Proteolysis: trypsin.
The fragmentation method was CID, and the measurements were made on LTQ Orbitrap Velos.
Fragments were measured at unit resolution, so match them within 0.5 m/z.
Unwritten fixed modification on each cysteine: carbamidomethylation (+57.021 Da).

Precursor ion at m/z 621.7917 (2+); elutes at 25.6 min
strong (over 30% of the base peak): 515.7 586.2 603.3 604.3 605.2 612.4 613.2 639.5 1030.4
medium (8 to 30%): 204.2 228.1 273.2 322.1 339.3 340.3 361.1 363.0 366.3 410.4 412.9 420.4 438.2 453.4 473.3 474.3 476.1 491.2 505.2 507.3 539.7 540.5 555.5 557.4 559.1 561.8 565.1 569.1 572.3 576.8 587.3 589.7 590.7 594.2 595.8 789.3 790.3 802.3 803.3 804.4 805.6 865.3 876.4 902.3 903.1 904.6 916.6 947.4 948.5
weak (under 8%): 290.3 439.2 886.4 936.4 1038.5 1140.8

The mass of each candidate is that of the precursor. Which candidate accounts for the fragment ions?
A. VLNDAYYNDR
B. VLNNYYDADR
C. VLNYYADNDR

(B)
The b and y ions that match come to 5 for A, 10 for B and 6 for C.

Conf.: 0.99
Fragment matches: b5 604.3; prec-H2O²⁺ 613.2; y8 1030.4; y5 639.5; b5 13C 605.2; y8²⁺ 515.7; b5-H2O 586.2; y6 802.3; y7 916.6; y4 476.1; y3 361.1; y9²⁺ 572.3; y2-NH3 273.2; y2 290.3; b8-NH3 936.4